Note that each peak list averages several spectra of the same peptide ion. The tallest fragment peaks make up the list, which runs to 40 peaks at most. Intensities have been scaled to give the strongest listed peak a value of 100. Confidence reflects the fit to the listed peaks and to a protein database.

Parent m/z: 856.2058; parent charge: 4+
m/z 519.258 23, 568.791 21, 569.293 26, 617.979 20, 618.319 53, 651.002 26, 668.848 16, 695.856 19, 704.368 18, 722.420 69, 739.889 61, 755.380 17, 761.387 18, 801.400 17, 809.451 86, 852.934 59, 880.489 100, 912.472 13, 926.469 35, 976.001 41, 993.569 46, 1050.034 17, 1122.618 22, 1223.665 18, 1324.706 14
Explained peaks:
722.420 y6
809.451 y7 +S
880.489 y8 +A
993.569 y9 +I
1122.618 y10 +E
1223.665 y11 +T
1324.706 y12 +T
519.258 b10^2
568.791 b11^2 +V
618.319 b12^2 +V
668.848 b13^2 +T
704.368 b14^2 +A
739.889 b15^2 +A
852.934 b17^2 +PE
926.469 b18^2 +F
617.979 b18^3
976.001 b19^2 +V
651.002 b19^3
569.293 b11^2 isotope
ID: HLVAAGHDVHVVTAAPEFVFTTEIASPSLHIR (0.99)
Share of listed intensity explained: 88% | Residues whose order the peaks leave open: H1-H10, P16-E17, P27-R32

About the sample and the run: Origin (species): Zea mays. Precursors were fragmented using CID.